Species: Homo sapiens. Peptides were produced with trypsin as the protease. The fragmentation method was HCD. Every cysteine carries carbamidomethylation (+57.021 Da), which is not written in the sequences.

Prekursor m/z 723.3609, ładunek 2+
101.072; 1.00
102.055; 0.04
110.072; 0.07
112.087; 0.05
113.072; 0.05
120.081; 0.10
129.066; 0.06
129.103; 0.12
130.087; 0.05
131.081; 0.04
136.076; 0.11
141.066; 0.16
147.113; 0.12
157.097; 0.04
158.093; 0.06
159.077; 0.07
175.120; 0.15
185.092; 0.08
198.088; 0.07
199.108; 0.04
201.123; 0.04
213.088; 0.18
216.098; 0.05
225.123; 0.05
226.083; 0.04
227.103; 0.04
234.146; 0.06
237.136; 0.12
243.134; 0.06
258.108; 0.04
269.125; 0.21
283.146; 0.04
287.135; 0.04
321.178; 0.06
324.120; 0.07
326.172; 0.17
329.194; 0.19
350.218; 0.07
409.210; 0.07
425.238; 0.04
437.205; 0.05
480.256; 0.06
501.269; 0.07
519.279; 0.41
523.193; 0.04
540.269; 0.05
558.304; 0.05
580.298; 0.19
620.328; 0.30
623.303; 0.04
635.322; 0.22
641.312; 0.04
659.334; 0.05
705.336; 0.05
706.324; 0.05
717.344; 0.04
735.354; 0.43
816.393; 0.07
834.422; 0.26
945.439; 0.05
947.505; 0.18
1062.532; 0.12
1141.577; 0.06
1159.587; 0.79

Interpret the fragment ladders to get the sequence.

A neutral mass of 1444.707 Da follows from the precursor at m/z 723.3609 with charge 2+.

The y ladder begins at 19.018 (water plus a proton) and is read from the C-terminus:
y1 147.113: +128.095 = K
y2 234.146: +87.033 = S
y3 321.178: +87.032 = S
y5 519.279: +198.101 = a gap, perhaps P + T
y6 620.328: +101.049 = T
y7 735.354: +115.026 = D
y8 834.422: +99.068 = V
y9 947.505: +113.083 = L/I
y10 1062.532: +115.027 = D
y11 1159.587: +97.055 = P
Step from the final y ion to the whole peptide (MH+): 286.13 = a gap that this step does not resolve

b ions read from the N-terminal end; the starting point is a proton (1.007):
b2 159.077: +158.070 = a gap, perhaps A + S, or G + T
b3 287.135: +128.058 = Q

So far the sequence reads <gap 158.070>QPDLVDT<gap 198.101>SSK, with masses in place of the unread parts. Read L as L or I.

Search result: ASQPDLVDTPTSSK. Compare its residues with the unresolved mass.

AS accounts for the 158.070 gap (calc. 158.069).
PT accounts for the 198.101 gap (calc. 198.100).
The whole peptide comes to 1444.705 Da, against 1444.707 measured.

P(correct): 99%
Peak assignments:
ion	m/z
y1	147.11
y2	234.15
y3	321.18
y5	519.28
y6	620.33
y7	735.35
y8	834.42
y9	947.51
y10	1062.53
y11	1159.59
y11++	580.30
b2	159.08
b3	287.14
y1-H2O	129.10
y1-NH3	130.09
y5-H2O	501.27
y7-H2O	717.34
y11-H2O	1141.58
y12-H2O++	635.32
b2-H2O	141.07
b3-H2O	269.13
a2	131.08
PD-CO internal	185.09
SQ-H2O internal	198.09
TP internal	199.11
PD internal	213.09
SQ internal	216.10
PDL internal	326.17
PDLV internal	425.24
PDLVD internal	540.27
PDLVDT internal	641.31
immonium Q	101.07